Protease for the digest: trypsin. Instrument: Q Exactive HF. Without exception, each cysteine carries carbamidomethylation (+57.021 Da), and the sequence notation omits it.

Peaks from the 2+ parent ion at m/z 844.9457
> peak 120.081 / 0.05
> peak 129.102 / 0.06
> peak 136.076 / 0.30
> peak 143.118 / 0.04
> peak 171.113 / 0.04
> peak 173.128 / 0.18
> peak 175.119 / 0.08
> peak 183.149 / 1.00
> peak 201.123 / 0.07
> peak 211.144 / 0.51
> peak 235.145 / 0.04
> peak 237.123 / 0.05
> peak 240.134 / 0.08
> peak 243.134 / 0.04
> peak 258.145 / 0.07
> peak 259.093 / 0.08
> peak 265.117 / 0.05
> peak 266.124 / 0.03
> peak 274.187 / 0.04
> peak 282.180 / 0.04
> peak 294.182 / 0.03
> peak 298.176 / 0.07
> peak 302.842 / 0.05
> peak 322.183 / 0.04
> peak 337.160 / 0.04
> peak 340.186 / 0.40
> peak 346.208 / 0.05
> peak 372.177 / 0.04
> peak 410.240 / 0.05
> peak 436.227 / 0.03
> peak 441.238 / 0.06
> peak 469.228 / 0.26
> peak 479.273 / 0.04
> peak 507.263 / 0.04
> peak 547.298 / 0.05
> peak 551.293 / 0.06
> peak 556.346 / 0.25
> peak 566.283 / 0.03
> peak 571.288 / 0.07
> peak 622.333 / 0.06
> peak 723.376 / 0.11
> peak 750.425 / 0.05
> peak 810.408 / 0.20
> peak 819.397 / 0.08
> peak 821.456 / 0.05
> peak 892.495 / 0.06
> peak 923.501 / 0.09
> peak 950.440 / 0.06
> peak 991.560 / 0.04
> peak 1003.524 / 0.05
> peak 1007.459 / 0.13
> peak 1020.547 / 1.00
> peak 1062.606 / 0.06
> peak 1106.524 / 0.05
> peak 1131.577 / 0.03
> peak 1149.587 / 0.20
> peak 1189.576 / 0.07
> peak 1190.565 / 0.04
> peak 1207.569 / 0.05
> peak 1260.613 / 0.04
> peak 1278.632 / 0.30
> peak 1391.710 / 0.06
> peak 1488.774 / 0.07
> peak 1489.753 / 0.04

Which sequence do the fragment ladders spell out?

Precursor: m/z 844.9457; charge: 2+; neutral mass: 1687.877 Da.

Stepping through the y ions from the C-terminus, beginning from water plus a proton (19.018):
y1 175.119: +156.101 = R
y2 322.183: +147.064 = F
y4 551.293: +229.110 = possibly Q + T (order not shown)
y5 622.333: +71.040 = A
y6 723.376: +101.043 = T
y7 810.408: +87.032 = S
y8 923.501: +113.093 = L/I
y9 1020.547: +97.046 = P
y10 1149.587: +129.040 = E
y11 1278.632: +129.045 = E
y12 1391.710: +113.078 = L/I
y13 1488.774: +97.064 = P
End of the y ladder to MH+: 200.11 = possibly L/I + S, or T + V (order not shown)

The b ladder begins at 1.007 (a proton) and is read from the N-terminus:
b2 201.123: +200.116 = possibly L/I + S, or T + V (order not shown)
b3 298.176: +97.053 = P

Sequence with mass gaps: <200.116>PLEEPLSTA<229.110>FR. L is written for L/I.

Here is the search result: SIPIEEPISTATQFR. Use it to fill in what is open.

- SI: calculated 200.116, observed 200.116
- TQ: calculated 229.106, observed 229.110
Peptide mass: 1687.878 Da (calculated).

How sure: very strong, 99%
Assigned peaks: immonium F at 120.081 | a2 at 173.128 | y1 at 175.119 | b2 at 201.123 | b3 at 298.176 | y2 at 322.183 | int PIE at 340.186 | int IEE at 372.177 | int PIEE at 469.228 | y4 at 551.293 | int PIEEP at 566.283 | y5 at 622.333 | y6 at 723.376 | y7 at 810.408 | y8 at 923.501 | y9-NH3 at 1003.524 | y9 at 1020.547 | y10-H2O at 1131.577 | y10 at 1149.587 | y11-H2O at 1260.613 | y11 at 1278.632 | y12 at 1391.710 | y13 at 1488.774